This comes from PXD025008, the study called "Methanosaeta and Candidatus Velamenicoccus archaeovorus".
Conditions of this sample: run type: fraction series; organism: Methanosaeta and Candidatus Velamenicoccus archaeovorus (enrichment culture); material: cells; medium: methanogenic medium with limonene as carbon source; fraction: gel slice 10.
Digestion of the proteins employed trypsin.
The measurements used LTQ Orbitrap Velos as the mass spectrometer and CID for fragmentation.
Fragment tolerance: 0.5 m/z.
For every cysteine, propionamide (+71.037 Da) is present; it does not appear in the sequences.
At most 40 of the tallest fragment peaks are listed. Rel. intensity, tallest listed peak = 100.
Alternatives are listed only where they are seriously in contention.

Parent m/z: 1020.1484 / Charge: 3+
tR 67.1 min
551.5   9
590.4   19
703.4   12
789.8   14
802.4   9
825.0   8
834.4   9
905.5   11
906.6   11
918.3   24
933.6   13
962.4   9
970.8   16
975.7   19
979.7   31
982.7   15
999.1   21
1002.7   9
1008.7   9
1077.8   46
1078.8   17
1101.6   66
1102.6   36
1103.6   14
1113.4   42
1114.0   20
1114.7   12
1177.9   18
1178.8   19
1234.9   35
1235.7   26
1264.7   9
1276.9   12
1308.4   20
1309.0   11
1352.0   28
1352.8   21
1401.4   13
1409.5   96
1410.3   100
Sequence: IQDSFNEAGFDWAGQKYPAMVLPGM(+15.99)AAK (very strong)
Theoretical neutral mass: 3057.4365 Da | Precursor mass error: -4.3 ppm | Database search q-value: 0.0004 | Observed mass: 3057.423 Da | Residues whose order the peaks leave open: W12-A13, G14-K16, P18-A19, P23-K28
Annotation:
m/z 551.5: y11²⁺
m/z 590.4: y6
m/z 703.4: y7
m/z 789.8: y15²⁺
m/z 802.4: y8
m/z 825.0: y16²⁺ or b15-H2O²⁺
m/z 834.4: b7
m/z 905.5: b8
m/z 918.3: y17²⁺
m/z 933.6: y9
m/z 962.4: b9
m/z 975.7: y18²⁺
m/z 979.7: b17²⁺
m/z 982.7: y27³⁺
m/z 1077.8: y20²⁺
m/z 1101.6: y11
m/z 1102.6: y11 13C
m/z 1113.4: y21²⁺
m/z 1177.9: y22²⁺
m/z 1178.8: b21²⁺
m/z 1234.9: y23²⁺
m/z 1264.7: y12
m/z 1308.4: y24²⁺
m/z 1352.0: y25²⁺
m/z 1409.5: y26²⁺